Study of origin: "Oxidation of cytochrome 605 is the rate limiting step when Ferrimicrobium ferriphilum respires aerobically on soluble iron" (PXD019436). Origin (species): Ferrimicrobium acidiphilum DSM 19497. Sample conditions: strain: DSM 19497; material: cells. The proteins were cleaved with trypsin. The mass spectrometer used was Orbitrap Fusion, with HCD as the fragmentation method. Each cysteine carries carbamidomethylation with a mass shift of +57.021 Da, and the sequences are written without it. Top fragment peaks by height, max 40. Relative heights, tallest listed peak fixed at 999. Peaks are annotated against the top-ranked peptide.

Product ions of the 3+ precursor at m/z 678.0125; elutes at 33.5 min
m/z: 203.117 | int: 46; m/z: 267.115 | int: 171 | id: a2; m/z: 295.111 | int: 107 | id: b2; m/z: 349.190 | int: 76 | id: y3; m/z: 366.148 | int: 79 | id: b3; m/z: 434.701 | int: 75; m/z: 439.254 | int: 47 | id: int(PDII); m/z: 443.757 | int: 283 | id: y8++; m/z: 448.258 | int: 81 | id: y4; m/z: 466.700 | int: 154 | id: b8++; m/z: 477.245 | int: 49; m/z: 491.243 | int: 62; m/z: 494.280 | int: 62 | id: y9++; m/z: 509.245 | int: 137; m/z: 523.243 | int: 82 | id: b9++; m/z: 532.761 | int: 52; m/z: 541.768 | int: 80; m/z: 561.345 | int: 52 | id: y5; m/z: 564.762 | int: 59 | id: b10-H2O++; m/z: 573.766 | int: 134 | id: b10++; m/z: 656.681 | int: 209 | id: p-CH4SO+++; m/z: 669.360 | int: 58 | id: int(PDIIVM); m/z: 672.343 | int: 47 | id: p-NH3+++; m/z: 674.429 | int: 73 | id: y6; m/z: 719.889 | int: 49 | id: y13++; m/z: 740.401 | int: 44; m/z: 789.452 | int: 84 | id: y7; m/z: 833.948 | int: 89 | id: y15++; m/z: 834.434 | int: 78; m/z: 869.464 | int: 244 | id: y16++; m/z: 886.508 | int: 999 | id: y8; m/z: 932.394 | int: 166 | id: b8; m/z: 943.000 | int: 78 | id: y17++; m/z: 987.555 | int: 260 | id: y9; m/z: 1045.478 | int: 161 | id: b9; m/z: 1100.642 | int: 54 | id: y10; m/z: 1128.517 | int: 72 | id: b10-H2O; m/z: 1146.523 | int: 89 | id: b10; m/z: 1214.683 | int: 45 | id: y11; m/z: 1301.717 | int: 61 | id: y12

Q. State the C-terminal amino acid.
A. Lysine (K).

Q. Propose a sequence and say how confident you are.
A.
  M[+15.9949]FAVEHSNITPDIIVMAK (near certain, 99%)

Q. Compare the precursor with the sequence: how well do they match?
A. Calculation gives m/z 678.0129, hence an error of -0.6 ppm.